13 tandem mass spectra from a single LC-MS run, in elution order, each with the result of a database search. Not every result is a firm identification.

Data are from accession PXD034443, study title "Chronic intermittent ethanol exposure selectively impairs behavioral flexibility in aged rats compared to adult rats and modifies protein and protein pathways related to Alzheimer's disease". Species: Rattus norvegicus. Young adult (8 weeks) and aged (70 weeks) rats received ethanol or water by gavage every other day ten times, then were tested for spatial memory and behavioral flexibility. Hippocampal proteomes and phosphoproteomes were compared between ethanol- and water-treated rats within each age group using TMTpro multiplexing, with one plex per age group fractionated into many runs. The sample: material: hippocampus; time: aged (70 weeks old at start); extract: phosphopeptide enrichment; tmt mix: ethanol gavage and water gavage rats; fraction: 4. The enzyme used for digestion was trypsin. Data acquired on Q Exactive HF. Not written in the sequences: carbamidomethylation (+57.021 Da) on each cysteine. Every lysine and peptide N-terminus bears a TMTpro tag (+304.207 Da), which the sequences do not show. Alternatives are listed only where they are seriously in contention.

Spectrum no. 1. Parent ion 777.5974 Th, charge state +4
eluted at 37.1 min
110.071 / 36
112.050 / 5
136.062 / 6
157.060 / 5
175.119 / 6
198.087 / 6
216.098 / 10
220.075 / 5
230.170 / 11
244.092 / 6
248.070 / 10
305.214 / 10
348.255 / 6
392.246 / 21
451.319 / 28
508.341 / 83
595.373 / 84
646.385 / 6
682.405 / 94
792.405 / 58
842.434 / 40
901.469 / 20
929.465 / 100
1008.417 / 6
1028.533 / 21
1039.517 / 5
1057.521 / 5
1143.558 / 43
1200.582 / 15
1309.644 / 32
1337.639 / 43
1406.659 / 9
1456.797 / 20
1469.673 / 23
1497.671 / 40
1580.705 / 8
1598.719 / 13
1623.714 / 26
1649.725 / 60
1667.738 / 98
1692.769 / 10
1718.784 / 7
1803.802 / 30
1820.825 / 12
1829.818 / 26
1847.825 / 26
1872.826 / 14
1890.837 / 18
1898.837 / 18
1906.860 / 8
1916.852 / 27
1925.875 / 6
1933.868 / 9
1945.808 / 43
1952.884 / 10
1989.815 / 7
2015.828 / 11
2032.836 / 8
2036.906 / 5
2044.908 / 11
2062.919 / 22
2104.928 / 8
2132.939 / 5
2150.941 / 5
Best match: SPTSDHVN(deam)GHCT(ph)SPTSQSCSSGK 0.90
Elemental formula: C109[13C]14H198N33[15N]4O50PS2
Precursor mass error: -0.4 ppm
Observed mass: 3106.360 Da
Order not shown by the fragments: P2-D5, T12-S16, Q17-S18
Fragment matches:
110.071,Imm-H
198.087,SQ-H2O internal
216.098,SQ internal
220.075,SC-CO internal
248.070,SC internal
305.214,tag ion
392.246,b1
451.319,y1
508.341,y2
595.373,y3
682.405,y4
792.405,b5
842.434,y5
901.469,a6
929.465,b6
1028.533,b7
1039.517,y7-H2O
1057.521,y7
1143.558,b8
1200.582,b9
1309.644,a10
1337.639,b10
1469.673,a11
1497.671,b11
1580.705,b12-H3PO4
1667.738,b13-H3PO4
1945.808,b15-H2O
1952.884,b16-H3PO4
2032.836,b16-H2O

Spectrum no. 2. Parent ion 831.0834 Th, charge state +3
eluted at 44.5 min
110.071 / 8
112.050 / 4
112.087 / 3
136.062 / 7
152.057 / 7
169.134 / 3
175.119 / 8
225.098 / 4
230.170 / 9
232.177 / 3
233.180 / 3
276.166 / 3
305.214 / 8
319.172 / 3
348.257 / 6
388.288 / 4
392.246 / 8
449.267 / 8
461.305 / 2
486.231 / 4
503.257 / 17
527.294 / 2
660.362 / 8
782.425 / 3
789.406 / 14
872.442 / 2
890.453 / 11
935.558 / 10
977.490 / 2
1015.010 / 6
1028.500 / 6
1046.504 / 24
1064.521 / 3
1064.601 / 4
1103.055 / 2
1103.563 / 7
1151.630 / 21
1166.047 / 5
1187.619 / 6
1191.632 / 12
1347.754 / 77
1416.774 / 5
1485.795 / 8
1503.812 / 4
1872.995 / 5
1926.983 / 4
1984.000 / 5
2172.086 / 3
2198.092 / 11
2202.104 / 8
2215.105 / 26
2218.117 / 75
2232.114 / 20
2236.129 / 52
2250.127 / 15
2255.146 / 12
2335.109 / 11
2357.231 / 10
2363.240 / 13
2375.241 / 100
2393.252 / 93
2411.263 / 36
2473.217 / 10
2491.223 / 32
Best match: SGPNETSS(ph)PVSEKPSGSR 0.98
Elemental formula: C88[13C]14H170N25[15N]4O40P
Precursor mass error: +1.4 ppm
Observed mass: 2490.228 Da
Order not shown by the fragments: P3-N4, P9-V10, P14-S15, G16-S17
Fragment matches:
112.087,Imm-R-NH3
175.119,y1
305.214,tag ion
319.172,y3
392.246,b1
449.267,b2
486.231,y5-NH3
503.257,y5
660.362,b4
789.406,b5
872.442,b6-H2O
890.453,b6
935.558,y6
977.490,b7
1046.504,b8-H3PO4
1064.601,y7
1151.630,y8
1347.754,y10
1416.774,y11-H3PO4
1503.812,y12-H3PO4
2491.223,parent

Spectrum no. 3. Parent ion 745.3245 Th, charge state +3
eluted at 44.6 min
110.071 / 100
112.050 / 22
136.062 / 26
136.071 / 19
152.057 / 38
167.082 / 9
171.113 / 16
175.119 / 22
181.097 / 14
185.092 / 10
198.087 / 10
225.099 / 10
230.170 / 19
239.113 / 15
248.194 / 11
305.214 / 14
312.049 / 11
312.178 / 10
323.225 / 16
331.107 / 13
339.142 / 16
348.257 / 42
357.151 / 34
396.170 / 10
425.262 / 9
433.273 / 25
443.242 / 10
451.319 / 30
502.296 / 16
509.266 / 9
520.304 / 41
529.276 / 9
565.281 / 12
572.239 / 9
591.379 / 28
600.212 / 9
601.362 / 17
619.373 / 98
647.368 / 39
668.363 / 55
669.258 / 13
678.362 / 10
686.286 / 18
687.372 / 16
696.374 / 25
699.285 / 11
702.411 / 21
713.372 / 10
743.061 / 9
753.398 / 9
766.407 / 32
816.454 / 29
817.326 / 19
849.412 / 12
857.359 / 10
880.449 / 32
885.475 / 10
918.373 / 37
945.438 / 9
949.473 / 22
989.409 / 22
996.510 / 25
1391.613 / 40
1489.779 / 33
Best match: QSVM(ox)NS(ph)PTATMNNTHSN 0.95
Elemental formula: C79[13C]7H142N25[15N]2O36PS2
Precursor mass error: +2.3 ppm
Observed mass: 2232.952 Da
Order not shown by the fragments: S6-T8, N13-T14, H15-N17
Fragment matches:
110.071,Imm-H
225.099,HS internal
239.113,TH internal
305.214,tag ion
339.142,y3-H2O
357.151,y3
433.273,b1
502.296,b2-H2O
520.304,b2
572.239,y5
591.379,a3
601.362,b3-H2O
619.373,b3
669.258,y6-NH3
686.286,y6
702.411,b4-CH4SO
766.407,b4
816.454,b5-CH4SO
817.326,y7
880.449,b5
918.373,y8
949.473,b6-H3PO4
989.409,y9

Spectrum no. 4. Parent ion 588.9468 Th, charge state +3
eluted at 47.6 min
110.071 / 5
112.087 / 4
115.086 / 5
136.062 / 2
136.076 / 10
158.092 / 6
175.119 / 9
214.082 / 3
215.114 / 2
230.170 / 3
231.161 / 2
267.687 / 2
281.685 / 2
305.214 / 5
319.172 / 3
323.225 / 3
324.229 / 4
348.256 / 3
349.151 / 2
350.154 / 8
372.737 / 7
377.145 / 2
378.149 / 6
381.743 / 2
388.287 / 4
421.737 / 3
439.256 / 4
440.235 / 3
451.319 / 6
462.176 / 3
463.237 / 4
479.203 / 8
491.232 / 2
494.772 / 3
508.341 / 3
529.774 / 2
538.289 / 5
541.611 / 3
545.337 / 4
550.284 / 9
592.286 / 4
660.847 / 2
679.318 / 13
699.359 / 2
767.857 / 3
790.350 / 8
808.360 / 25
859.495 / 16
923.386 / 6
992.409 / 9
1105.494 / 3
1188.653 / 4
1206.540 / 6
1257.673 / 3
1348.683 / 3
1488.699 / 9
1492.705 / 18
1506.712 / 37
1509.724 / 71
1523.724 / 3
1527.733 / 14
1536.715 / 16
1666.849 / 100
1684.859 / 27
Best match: RTLS(ph)DESLCSGR 0.99
Elemental formula: C61[13C]7H119N20[15N]2O28PS
Precursor mass error: -0.7 ppm
Observed mass: 1763.819 Da
Order not shown by the fragments: L3-S4, S10-G11
Fragment matches:
112.087,Imm-R-NH3
158.092,y1-NH3
175.119,y1
215.114,y2-NH3
231.161,b1^2
281.685,b2^2
305.214,tag ion
319.172,y3
372.737,b4-H3PO4^2
462.176,y4-NH3
479.203,y4
494.772,b6-H3PO4^2
538.289,b7-H3PO4^2
545.337,b2-NH3
592.286,y5
679.318,y6
790.350,y7-H2O
808.360,y7
859.495,b5-H3PO4
923.386,y8
992.409,y9-H3PO4
1105.494,y10-H3PO4
1188.653,b8-H3PO4
1206.540,y11-H3PO4
1348.683,b9-H3PO4

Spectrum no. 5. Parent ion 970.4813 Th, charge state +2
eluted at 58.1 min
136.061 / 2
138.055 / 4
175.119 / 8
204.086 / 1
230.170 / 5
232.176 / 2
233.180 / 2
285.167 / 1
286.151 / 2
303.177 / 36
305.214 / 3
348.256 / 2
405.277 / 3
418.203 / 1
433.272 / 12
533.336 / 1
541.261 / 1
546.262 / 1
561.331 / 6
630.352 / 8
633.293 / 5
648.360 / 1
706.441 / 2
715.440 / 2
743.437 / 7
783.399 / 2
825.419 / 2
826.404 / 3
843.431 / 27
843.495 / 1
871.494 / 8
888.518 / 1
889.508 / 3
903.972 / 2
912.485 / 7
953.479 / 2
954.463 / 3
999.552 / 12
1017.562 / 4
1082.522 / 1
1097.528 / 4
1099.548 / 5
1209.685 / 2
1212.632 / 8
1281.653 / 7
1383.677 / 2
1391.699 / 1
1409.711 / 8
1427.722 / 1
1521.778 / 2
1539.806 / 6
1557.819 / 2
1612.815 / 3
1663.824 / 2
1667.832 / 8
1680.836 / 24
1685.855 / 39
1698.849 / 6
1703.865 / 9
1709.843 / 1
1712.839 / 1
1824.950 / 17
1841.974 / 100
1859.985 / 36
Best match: QQSLQQPLS(ph)QN(deam)QR 0.90
Elemental formula: C71[13C]7H132N23[15N]2O30P
Precursor mass error: -0.2 ppm
Observed mass: 1938.948 Da
Order not shown by the fragments: L4-Q5, P7-S9
Fragment matches:
175.119,y1
285.167,y2-H2O
286.151,y2-NH3
303.177,y2
305.214,tag ion
405.277,a1
418.203,y3
433.272,b1
533.336,a2
546.262,y4
561.331,b2
630.352,b3-H2O
648.360,b3
743.437,b4-H2O
825.419,y7-H3PO4
871.494,b5-H2O
889.508,b5
953.479,y8-H3PO4
999.552,b6-H2O
1017.562,b6
1209.685,b8-H2O
1281.653,y11-H3PO4
1409.711,y12-H3PO4
1539.806,b11-H3PO4

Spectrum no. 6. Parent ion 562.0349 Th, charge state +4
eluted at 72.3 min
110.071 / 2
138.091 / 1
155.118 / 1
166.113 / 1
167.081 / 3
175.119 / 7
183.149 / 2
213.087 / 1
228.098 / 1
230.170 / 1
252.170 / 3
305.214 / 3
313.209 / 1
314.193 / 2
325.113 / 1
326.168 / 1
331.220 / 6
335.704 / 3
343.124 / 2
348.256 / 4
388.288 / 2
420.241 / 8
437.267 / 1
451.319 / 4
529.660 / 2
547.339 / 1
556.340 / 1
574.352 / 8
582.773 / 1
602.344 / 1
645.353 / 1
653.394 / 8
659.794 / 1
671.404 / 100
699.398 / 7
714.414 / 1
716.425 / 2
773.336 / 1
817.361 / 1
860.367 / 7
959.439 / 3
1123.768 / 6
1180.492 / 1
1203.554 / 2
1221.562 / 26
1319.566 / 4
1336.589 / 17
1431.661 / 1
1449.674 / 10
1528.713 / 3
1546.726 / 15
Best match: DLSPPLN(-nh3)GSTVSCSPDRR 0.40
Observed mass: 2244.110 Da
Fragment matches:
166.113,y2^2
175.119,y1
305.214,tag ion
313.209,y2-H2O
314.193,y2-NH3
331.220,y2
343.124,N(-nh3)GST internal
420.241,b1
582.773,y10^2
602.344,b3-H2O
659.794,y12^2
699.398,b4-H2O
773.336,y6-NH3
860.367,y7-NH3
959.439,y8-NH3
1203.554,y11-H2O
1221.562,y11
1431.661,y13
1528.713,y14

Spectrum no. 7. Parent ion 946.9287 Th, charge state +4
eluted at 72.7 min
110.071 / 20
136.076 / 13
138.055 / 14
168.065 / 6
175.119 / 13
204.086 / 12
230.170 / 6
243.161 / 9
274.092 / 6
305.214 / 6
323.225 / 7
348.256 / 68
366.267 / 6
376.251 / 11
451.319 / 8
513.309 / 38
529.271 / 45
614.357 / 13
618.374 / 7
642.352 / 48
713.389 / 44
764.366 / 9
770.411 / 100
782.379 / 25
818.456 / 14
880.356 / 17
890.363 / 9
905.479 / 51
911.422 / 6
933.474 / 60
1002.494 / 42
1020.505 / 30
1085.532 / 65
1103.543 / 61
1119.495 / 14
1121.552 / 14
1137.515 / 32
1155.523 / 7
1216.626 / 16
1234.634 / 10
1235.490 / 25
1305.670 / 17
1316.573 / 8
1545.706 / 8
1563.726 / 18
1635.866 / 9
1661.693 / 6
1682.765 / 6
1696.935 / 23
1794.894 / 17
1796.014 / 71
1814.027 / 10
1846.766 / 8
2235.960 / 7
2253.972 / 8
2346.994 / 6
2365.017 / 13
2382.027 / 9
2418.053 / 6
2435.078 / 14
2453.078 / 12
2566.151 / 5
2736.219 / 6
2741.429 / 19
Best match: AHEAGYSTLAQSYTSDHPSELPEEPSS(ph)PQER 0.85; alternatively AHEAGYSTLAQSYTSDHPSELPEEPS(ph)SPQER 0.15
Elemental formula: C152[13C]7H240N41[15N]2O62P
Precursor mass error: -0.1 ppm
Observed mass: 3783.686 Da
Order not shown by the fragments: Q11-H17, P18-L21, P22-E24, P25-S27, P28-E30
Fragment matches (best match):
110.071,Imm-H
136.076,Imm-Y
175.119,y1
305.214,tag ion
348.256,a1
376.251,b1
513.309,b2
529.271,y4
614.357,a3
642.352,b3
713.389,b4
770.411,b5
782.379,y7-H3PO4
880.356,y7
905.479,a6
911.422,y8-H3PO4
933.474,b6
1002.494,b7-H2O
1020.505,b7
1103.543,b8-H2O
1121.552,b8
1137.515,y10-H3PO4
1216.626,b9-H2O
1234.634,b9
1235.490,y10
1305.670,b10
1563.726,y14-H3PO4
1661.693,y14
2253.972,y20-H3PO4
2382.027,y21-H3PO4
2453.078,y22-H3PO4
2566.151,y23-H3PO4

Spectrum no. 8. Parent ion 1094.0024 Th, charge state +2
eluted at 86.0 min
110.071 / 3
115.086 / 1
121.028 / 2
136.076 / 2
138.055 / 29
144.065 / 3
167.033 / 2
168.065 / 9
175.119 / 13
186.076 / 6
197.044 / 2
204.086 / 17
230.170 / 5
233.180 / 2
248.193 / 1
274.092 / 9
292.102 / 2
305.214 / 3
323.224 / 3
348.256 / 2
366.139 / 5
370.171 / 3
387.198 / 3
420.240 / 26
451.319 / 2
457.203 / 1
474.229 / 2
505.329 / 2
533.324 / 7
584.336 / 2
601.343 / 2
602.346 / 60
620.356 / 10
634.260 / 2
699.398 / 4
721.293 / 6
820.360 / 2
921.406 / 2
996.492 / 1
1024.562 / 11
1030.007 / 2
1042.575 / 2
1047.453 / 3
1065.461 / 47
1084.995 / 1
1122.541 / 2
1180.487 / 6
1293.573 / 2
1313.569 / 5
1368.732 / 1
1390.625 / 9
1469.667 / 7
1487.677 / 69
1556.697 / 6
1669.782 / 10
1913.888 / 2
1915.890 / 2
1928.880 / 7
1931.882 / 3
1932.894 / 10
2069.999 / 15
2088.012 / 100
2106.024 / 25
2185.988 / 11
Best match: DLS(ph)PPLN(deam)GSTVSCSPDR 0.90
Elemental formula: C81[13C]7H145N22[15N]2O36PS
Precursor mass error: +0.7 ppm
Observed mass: 2185.990 Da
Order not shown by the fragments: G8-S9, P15-D16
Fragment matches:
175.119,y1
305.214,tag ion
370.171,y3-NH3
387.198,y3
420.240,b1
457.203,y4-NH3
474.229,y4
505.329,a2
533.324,b2
602.346,b3-H3PO4
634.260,y5
699.398,b4-H3PO4
721.293,y6
820.360,y7
921.406,y8
1024.562,b7-H3PO4
1047.453,y10-H2O
1065.461,y10
1084.995,parent-H2O^2
1122.541,b7
1180.487,y11
1293.573,y12
1368.732,b11-H3PO4
1390.625,y13
1469.667,y14-H2O
1487.677,y14
1556.697,y15-H3PO4
1669.782,y16-H3PO4

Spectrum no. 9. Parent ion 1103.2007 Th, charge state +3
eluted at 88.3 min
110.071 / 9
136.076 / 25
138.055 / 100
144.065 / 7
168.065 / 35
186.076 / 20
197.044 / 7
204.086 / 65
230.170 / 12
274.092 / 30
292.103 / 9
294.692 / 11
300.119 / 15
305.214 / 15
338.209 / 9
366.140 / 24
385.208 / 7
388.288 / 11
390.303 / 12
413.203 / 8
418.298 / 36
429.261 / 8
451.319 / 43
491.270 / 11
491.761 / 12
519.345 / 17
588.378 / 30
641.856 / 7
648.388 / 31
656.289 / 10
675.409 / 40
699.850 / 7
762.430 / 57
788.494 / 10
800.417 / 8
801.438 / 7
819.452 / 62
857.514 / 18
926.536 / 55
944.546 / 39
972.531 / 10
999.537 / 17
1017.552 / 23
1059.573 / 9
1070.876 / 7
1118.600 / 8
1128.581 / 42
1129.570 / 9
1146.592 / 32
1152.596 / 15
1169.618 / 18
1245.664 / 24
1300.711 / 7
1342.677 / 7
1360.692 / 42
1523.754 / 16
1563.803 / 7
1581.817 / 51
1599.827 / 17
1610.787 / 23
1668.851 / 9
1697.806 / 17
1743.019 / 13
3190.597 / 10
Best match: ITENGPTEVDYSPSDIQDSS(ph)LSHK 0.98
Elemental formula: C126[13C]14H222N31[15N]4O54P
Precursor mass error: +0.4 ppm
Observed mass: 3306.580 Da
Order not shown by the fragments: P6-T7, P13-D15, I16-S20
Fragment matches:
110.071,Imm-H
136.076,Imm-Y
294.692,y2^2
300.119,PSD internal
305.214,tag ion
338.209,y3^2
390.303,a1
413.203,PSDI internal
418.298,b1
429.261,y5-H3PO4^2
451.319,y1
519.345,b2
588.378,y2
648.388,b3
656.289,PSDIQD internal
675.409,y3
699.850,y9^2
762.430,b4
788.494,y4
800.417,y12-H3PO4^2
801.438,b5-H2O
819.452,b5
857.514,y5-H3PO4
944.546,y6-H3PO4
999.537,b7-H2O
1017.552,b7
1059.573,y7-H3PO4
1118.600,a8
1128.581,b8-H2O
1129.570,b8-NH3
1146.592,b8
1245.664,b9
1300.711,y9-H3PO4
1342.677,b10-H2O
1360.692,b10
1523.754,b11
1599.827,y12-H3PO4
1610.787,b12
1697.806,y12

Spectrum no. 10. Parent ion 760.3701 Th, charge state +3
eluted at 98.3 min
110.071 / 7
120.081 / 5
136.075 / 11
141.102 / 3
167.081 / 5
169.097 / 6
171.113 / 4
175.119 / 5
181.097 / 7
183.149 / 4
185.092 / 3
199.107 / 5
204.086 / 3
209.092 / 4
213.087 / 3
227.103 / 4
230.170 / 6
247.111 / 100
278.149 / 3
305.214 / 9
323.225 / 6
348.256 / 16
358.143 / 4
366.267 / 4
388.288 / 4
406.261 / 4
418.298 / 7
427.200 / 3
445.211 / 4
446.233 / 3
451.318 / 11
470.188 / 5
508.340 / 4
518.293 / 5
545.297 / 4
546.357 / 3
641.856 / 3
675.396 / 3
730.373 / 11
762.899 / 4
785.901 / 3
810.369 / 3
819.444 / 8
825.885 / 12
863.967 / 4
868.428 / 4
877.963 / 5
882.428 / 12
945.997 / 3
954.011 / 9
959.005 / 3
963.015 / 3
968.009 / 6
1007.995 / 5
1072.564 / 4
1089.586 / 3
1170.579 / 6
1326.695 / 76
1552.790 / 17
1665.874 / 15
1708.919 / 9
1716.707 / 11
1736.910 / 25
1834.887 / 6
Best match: LGAEEERPGT(ph)PELAPTPM 0.99
Elemental formula: C89[13C]7H157N22[15N]2O35PS
Precursor mass error: +0.3 ppm
Observed mass: 2278.088 Da
Order not shown by the fragments: G2-A3, E5-R7, P8-E12, P15-T16, P17-M18
Fragment matches:
141.102,AP-CO internal
169.097,AP internal
171.113,PT-CO internal
181.097,PT-H2O internal
199.107,PT internal
209.092,PE-H2O internal
227.103,PE internal
247.111,y2
305.214,tag ion
418.298,b1
427.200,y4-H2O
445.211,y4
545.297,b7^2
546.357,b3
675.396,b4
825.885,b12^2
882.428,b13^2
968.009,b16-H3PO4^2
1007.995,b16-H2O^2
1072.564,b7-NH3
1089.586,b7
1326.695,b10-H3PO4
1552.790,b12-H3PO4
1665.874,b13-H3PO4
1716.707,y15-NH3
1736.910,b14-H3PO4
1834.887,b14

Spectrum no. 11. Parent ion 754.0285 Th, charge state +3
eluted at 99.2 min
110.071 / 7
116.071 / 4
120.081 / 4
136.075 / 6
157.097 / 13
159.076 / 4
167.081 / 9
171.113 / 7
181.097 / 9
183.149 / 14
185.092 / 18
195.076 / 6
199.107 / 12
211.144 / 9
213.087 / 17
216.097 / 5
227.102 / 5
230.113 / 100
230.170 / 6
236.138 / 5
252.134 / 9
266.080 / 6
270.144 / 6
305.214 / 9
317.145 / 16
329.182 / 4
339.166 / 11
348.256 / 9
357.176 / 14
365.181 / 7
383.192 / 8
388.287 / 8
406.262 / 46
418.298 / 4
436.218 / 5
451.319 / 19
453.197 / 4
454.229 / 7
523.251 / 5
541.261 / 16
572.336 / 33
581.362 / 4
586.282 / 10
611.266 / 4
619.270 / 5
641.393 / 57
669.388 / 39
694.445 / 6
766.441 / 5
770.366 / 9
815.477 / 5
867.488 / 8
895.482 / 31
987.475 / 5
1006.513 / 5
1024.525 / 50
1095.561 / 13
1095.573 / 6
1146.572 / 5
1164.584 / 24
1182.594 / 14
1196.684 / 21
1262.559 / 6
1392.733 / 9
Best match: TPS(ph)PPEEASPLPSPTASPN 0.99
Elemental formula: C89[13C]7H152N21[15N]2O37P
Precursor mass error: +0.2 ppm
Observed mass: 2259.064 Da
Order not shown by the fragments: P2-L11, P12-S13, P14-A16, P18-N19
Fragment matches:
157.097,SP-CO internal
159.076,AS internal
167.081,SP-H2O internal
171.113,PT-CO internal
181.097,PT-H2O internal
183.149,PL-CO internal
185.092,SP internal
199.107,PT internal
211.144,PL internal
213.087,y2-NH3
227.102,PE internal
230.113,y2
252.134,PTA-H2O internal
270.144,PTA internal
305.214,tag ion
317.145,y3
357.176,SPTA internal
383.192,PSPT internal
406.262,b1
453.197,PPEE internal
454.229,PSPTA internal
541.261,PSPTAS internal
572.336,b3-H3PO4
586.282,y6
611.266,PPEEAS internal
669.388,b4-H3PO4
766.441,b5-H3PO4
770.366,y8
895.482,b6-H3PO4
1024.525,b7-H3PO4
1095.561,b8-H3PO4
1182.594,b9-H3PO4
1262.559,b9-H2O
1392.733,b11-H3PO4

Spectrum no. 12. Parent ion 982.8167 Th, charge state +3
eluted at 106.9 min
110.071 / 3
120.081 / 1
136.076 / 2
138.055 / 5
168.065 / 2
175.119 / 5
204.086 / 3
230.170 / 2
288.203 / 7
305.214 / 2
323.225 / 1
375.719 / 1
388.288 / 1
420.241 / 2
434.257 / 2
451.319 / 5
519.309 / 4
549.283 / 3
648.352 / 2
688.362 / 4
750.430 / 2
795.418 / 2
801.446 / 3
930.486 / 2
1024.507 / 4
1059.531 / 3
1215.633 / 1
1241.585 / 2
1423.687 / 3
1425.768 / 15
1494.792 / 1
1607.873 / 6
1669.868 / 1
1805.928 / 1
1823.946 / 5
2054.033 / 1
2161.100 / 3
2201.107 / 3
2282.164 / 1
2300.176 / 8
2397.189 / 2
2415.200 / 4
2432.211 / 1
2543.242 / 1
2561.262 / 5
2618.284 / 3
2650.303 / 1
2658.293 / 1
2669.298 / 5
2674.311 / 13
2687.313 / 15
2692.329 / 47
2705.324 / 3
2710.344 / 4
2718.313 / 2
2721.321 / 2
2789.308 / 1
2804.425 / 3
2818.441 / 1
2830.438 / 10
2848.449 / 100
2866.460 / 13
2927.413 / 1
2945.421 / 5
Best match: EDVFTESELS(ph)PIREELPSSELR 0.99
Elemental formula: C118[13C]7H202N29[15N]2O48P
Precursor mass error: +1.7 ppm
Observed mass: 2945.428 Da
Order not shown by the fragments: T5-E8, L9-S10, P11-I12, P17-E20
Fragment matches:
120.081,Imm-F
175.119,y1
288.203,y2
305.214,tag ion
434.257,b1
549.283,b2
648.352,b3
688.362,y6
795.418,b4
801.446,y7
930.486,y8
1024.507,b15-H3PO4^2
1059.531,y9
1215.633,y10
1241.585,b8
1423.687,b10-H3PO4
1425.768,y12
1494.792,y13-H3PO4
1607.873,y14-H3PO4
1823.946,y16-H3PO4
2054.033,y18-H3PO4
2161.100,b16-H3PO4
2201.107,y19-H3PO4
2300.176,y20-H3PO4
2415.200,y21-H3PO4
2432.211,b19-H3PO4
2561.262,b20-H3PO4

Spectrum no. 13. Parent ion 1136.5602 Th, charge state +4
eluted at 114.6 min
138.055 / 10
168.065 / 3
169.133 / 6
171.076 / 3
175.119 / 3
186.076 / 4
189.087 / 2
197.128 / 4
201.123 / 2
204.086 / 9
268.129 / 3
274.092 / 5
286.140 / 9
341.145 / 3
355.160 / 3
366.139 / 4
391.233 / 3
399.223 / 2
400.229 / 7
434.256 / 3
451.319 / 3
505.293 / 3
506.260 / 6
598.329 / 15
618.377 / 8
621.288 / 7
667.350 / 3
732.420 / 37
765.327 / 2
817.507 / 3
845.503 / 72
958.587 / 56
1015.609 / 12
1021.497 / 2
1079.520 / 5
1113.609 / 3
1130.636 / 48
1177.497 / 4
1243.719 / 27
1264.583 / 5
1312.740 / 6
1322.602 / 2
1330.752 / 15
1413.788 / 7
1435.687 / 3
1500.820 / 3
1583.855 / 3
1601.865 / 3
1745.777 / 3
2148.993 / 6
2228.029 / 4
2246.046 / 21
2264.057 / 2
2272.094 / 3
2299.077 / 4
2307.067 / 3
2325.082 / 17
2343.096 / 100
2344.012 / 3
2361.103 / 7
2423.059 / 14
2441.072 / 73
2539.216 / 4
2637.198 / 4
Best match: EALNIIGDISTSTVSTPVPPPVDDTWLQN(deam)TSSHS(ph)PTPQR 0.80; alternatively EALNIIGDISTSTVSTPVPPPVDDTWLQ(deam)NTSSHS(ph)PTPQR 0.05
Observed mass: 4542.212 Da
Fragment matches (best match):
169.133,PV-CO internal
171.076,ST-H2O internal
175.119,y1
189.087,ST internal
197.128,PV internal
201.123,IS internal
286.140,IGD internal
391.233,PVPP internal
399.223,IIGD internal
400.229,y3
434.256,b1
505.293,b2
506.260,PPPVD internal
598.329,y5
618.377,b3
621.288,PPPVDD internal
667.350,y6-H3PO4
732.420,b4
765.327,y6
817.507,a5
845.503,b5
958.587,b6
1015.609,b7
1079.520,y10-H3PO4
1113.609,b8-NH3
1130.636,b8
1177.497,y10
1243.719,b9
1312.740,b10-H2O
1322.602,y12-H3PO4
1330.752,b10
1413.788,b11-H2O
1435.687,y13-H3PO4
1500.820,b12-H2O
1601.865,b13-H2O
2148.993,y19-H3PO4
2246.046,y20-H3PO4
2272.094,parent^2
2343.096,y21-H3PO4
2344.012,y20
2423.059,y21-H2O
2441.072,y21
2539.216,y23-H3PO4
2637.198,y23